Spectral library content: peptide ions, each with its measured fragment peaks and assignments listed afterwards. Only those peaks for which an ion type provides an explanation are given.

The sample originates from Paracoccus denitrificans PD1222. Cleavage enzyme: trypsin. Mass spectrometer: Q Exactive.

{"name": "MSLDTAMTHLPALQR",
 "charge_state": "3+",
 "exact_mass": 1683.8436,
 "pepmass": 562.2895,
 "peak_list": {"155.082": [22, "internal-TA-H2O"], "169.097": [2, "internal-PA"], "173.093": [3, "internal-TA"], "173.129": [19, "internal-SL-CO"], "175.119": [23, "y1"], "183.114": [2, "internal-SL-H2O"], "189.088": [2, "internal-DT-CO"], "191.085": [40, "a2"], "199.072": [3, "internal-DT-H2O"], "201.070": [10, "b2-H2O"], "201.124": [13, "internal-SL"], "217.082": [6, "internal-DT"], "219.080": [24, "b2"], "229.118": [7, "internal-LD"], "239.114": [4, "internal-TH"], "251.151": [6, "internal-HL"], "288.119": [8, "internal-DTA"], "303.178": [2, "y2"], "314.154": [7, "b3-H2O"], "316.152": [7, "internal-SLD"], "330.166": [3, "internal-LDT"], "352.198": [3, "internal-THL"], "370.156": [2, "internal-MTH"], "416.263": [3, "y3"], "417.753": [3, "y7^2"], "468.276": [3, "y8^2"], "533.797": [4, "y9^2"], "567.326": [6, "y5-NH3"], "569.312": [11, "y10^2"], "584.353": [100, "y5"], "619.837": [14, "y11^2"], "677.353": [14, "y12^2"], "697.438": [28, "y6"], "733.894": [8, "y13^2"], "777.411": [10, "y14^2"], "834.493": [30, "y7"], "935.545": [25, "y8"], "1066.580": [15, "y9"], "1137.621": [6, "y10"]}}
How sure: 0.99

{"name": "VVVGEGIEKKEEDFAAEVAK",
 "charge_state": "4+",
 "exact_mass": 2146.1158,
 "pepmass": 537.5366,
 "peak_list": {"157.097": [13, "internal-VG"], "159.077": [5, "internal-GE-CO"], "171.113": [4, "internal-GI"], "171.149": [100, "a2"], "187.072": [9, "internal-GE"], "199.144": [37, "b2"], "201.087": [1, "internal-AE"], "201.124": [1, "y2-NH3"], "218.150": [16, "y2"], "240.136": [6, "internal-EK-H2O"], "244.092": [8, "internal-GEG"], "257.198": [1, "internal-KK"], "258.145": [4, "internal-EK"], "272.125": [1, "internal-AAE"], "286.139": [3, "internal-VGE"], "300.156": [4, "internal-EGI"], "317.219": [11, "y3"], "343.162": [5, "internal-VGEG"], "357.177": [2, "internal-GEGI"], "371.192": [1, "internal-AAEV"], "386.241": [1, "internal-EKK"], "428.251": [6, "y4-H2O"], "446.262": [5, "y4"], "517.298": [12, "y5"], "588.336": [13, "y6"], "617.310": [6, "y17^3"], "650.334": [6, "y18^3"], "682.855": [4, "y12^2"], "735.405": [10, "y7"], "738.373": [2, "y13-H2O^2"], "747.380": [6, "y13^2"], "803.914": [2, "y14^2"], "832.428": [13, "y15^2"], "850.435": [7, "y8"], "896.952": [4, "y16^2"], "916.456": [3, "y17-H2O^2"], "925.463": [23, "y17^2"], "974.995": [1, "y18^2"], "979.474": [5, "y9"], "1090.516": [1, "y10-H2O"], "1108.522": [7, "y10"], "1218.607": [1, "y11-H2O"], "1236.617": [5, "y11"]}}
How sure: 0.99